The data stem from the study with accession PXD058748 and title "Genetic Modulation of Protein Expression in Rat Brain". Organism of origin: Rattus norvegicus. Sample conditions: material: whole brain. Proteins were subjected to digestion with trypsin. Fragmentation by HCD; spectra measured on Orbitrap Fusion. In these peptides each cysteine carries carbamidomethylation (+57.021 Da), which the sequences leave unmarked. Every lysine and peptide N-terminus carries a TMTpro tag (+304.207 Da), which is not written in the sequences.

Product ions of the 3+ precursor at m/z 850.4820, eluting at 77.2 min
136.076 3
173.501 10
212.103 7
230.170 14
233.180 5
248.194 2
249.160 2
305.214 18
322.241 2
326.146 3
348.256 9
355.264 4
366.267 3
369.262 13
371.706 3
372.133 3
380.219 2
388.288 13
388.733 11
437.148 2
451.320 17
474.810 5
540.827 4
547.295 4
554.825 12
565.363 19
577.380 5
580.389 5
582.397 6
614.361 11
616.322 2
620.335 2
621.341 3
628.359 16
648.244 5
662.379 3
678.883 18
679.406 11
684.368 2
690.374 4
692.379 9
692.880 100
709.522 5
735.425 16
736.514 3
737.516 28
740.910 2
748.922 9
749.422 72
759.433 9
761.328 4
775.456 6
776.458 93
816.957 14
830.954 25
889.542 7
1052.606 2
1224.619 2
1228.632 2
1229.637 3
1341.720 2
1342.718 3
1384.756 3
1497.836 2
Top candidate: KPNCFELYIPNNK
Confidence: very strong
Modifications: only the fixed ones | Matched intensity: 71% | Bonds covered: 11 of 12 | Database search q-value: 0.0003 | Protein: Cytohesin-2 (Cyth2, P63035) | Residues: 319-331 | Protein's organism: Rattus norvegicus | Observed mass: 2548.424 Da | Residues the ladder does not order: P2-N3
Peak annotations:
* 136.076 = Imm-Y
* 212.103 = int PN
* 305.214 = whole tag
* 326.146 = int PNN
* 369.262 = b1^2+
* 372.133 = int PNC
* 380.219 = y4-NH3^2+
* 388.733 = y4^2+
* 437.148 = int CFE
* 451.320 = y1
* 474.810 = b3^2+
* 554.825 = b4^2+
* 565.363 = y2
* 628.359 = b5^2+
* 648.244 = int PNCFE
* 662.379 = y3-NH3
* 679.406 = y3
* 684.368 = b6-NH3^2+
* 692.880 = b6^2+
* 709.522 = a1
* 737.516 = b1
* 740.910 = b7-NH3^2+
* 749.422 = b7^2+
* 759.433 = y4-NH3
* 761.328 = int PNCFEL
* 776.458 = y4
* 830.954 = b8^2+
* 889.542 = y5
* 1052.606 = y6
* 1384.756 = b6
* 1497.836 = b7